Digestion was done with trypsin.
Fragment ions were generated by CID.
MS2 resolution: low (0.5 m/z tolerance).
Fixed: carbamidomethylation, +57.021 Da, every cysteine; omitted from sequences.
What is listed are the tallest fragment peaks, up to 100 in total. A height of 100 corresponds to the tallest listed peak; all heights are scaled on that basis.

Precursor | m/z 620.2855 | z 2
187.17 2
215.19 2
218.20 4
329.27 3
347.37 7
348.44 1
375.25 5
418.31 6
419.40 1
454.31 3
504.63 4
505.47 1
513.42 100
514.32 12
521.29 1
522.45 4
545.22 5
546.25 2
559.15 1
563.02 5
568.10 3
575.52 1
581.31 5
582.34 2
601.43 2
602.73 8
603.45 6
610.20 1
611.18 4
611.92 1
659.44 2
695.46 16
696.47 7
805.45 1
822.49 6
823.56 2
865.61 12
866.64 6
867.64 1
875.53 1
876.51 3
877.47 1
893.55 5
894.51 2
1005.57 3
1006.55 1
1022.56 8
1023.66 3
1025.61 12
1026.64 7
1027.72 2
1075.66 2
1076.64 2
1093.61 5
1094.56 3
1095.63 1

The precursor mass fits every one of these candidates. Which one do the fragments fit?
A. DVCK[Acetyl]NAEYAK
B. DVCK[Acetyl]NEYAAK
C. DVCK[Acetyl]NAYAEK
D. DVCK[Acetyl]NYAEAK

Choice D, DVCK[Acetyl]NYAEAK. How many b and y ions does each candidate match? 14 for A, 14 for B, 14 for C and 17 for D.

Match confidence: very likely, 90%
Identified fragments: y8++ = 513.42, y6 = 695.46, y8 = 1025.61, y7 = 865.61, b8 = 1022.56, y8 isotope = 1026.64, y6 isotope = 696.47, b6 = 822.49, y7 isotope = 866.64, y4 = 418.31, y5 = 581.31, b4 = 545.22, b7 = 893.55, b9 = 1093.61, y9++ = 563.02, b3 = 375.25, y2 = 218.20, b8 isotope = 1023.66, b7-NH3 = 876.51, b9 isotope = 1094.56, y3-H2O = 329.27, b8-NH3 = 1005.57, b7 isotope = 894.51, b2 = 215.19, b4 isotope = 546.25, b5 = 659.44, b6 isotope = 823.56, y5 isotope = 582.34, b7-NH3 isotope = 877.47, b8-NH3 isotope = 1006.55, b7-H2O = 875.53, y4 isotope = 419.40